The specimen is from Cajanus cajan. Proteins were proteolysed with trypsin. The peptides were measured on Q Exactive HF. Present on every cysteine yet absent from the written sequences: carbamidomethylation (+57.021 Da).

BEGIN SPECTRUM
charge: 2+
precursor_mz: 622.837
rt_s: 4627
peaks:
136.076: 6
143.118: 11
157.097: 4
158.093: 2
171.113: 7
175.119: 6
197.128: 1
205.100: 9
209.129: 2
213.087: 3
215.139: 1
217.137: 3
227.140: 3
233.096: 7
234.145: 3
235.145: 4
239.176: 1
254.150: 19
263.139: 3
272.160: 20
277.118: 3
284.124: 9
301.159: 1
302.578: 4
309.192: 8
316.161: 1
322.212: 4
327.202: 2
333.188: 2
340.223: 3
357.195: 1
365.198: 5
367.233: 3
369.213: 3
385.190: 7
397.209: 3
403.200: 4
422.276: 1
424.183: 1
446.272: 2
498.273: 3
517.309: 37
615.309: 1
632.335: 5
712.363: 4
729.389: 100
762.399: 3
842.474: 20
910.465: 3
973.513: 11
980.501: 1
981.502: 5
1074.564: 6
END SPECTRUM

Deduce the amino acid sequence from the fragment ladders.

Taking the precursor at m/z 622.837 with its charge of 2+, we get a neutral mass of 1243.659 Da.

y series, read from the C-terminus, starting from water plus a proton (19.018):
y1 175.119: +156.101 = R
y3 333.188: +158.069 = a gap, perhaps A + S, or G + T
y4 446.272: +113.084 = L/I
y5 517.309: +71.037 = A
y6 632.335: +115.026 = D
y7 729.389: +97.054 = P
y8 842.474: +113.085 = L/I
y9 973.513: +131.039 = M
y10 1074.564: +101.051 = T
Spacing between the final y ion and MH+: 170.10 = a gap, perhaps A + V, or G + L/I

Reading the b ions from the N-terminus, with a proton (1.007) as the start:
b2 171.113: +170.106 = a gap, perhaps A + V, or G + L/I
b3 272.160: +101.047 = T
b4 403.200: +131.040 = M

From these steps alone: <170.106>TMLPDAL<158.069>R. L is written for L/I.

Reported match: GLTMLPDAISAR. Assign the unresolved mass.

GL weighs 170.106, for the gap of 170.106.
SA weighs 158.069, for the gap of 158.069.
Whole peptide: calculated 1243.659 Da, measured 1243.659.

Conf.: very strong, 99%
What each peak is: [(175.119, "y1+ +R"), (333.188, "y3+ +SA"), (446.272, "y4+ +I"), (517.309, "y5+ +A"), (632.335, "y6+ +D"), (729.389, "y7+ +P"), (365.198, "y7++"), (842.474, "y8+ +L"), (973.513, "y9+ +M"), (1074.564, "y10+ +T"), (171.113, "b2+ +GL"), (272.160, "b3+ +T"), (403.200, "b4+ +M"), (158.093, "y1-NH3+"), (316.161, "y3-NH3+"), (615.309, "y6-NH3+"), (712.363, "y7-NH3+"), (254.150, "b3-H2O+"), (385.190, "b4-H2O+"), (498.273, "b5-H2O+"), (981.502, "b10-H2O+"), (143.118, "a2+"), (197.128, "internal LT-H2O"), (205.100, "internal TM-CO"), (213.087, "internal PD"), (215.139, "internal LT"), (233.096, "internal TM"), (284.124, "internal PDA"), (397.209, "internal LPDA")]